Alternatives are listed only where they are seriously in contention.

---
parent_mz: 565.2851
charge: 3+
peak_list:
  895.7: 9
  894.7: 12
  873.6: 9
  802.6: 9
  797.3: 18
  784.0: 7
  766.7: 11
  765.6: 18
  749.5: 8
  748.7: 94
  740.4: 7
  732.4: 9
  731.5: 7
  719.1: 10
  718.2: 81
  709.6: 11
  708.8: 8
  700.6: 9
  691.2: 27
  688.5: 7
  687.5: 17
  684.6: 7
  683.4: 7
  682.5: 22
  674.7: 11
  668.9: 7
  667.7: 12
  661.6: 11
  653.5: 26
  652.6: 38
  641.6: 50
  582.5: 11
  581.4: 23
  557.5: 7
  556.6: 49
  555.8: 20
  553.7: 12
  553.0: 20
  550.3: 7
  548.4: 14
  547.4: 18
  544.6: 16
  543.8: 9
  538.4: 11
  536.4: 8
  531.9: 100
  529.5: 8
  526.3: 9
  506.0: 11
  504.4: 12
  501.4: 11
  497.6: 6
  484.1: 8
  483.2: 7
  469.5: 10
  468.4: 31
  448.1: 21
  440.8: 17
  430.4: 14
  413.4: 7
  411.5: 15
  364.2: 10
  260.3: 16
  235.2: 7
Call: TPDVSAIHADQSPDLK
Confidence: 99%
Mods: none
Calculated monoisotopic mass: 1692.8319 Da
Mass error: +0.9 ppm
Bond coverage: 8 of 15
Order not fixed by the main ion series: S5-I7, A9-D10, Q11-D14, L15-K16
Peaks accounted for: 260.3 y2; 411.5 b8++; 413.4 b4; 504.4 b10++; 506.0 y9++; 531.9 y15+++; 641.6 y12++; 687.5 y6; 688.5 y6 isotope; 691.2 y13++; 718.2 b14++; 748.7 y14++

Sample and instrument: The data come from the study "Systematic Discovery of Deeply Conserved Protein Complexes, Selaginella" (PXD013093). Sample organism: Selaginella moellendorffii. Experimental condition: run type: fraction series; material: green tissue; extract: native protein extract, size exclusion chromatography; fraction: SEC fraction 04. The peptides come from proteins digested with trypsin. Instrument of acquisition: Orbitrap Fusion Lumos. Fragment m/z values are accurate only to about 0.5.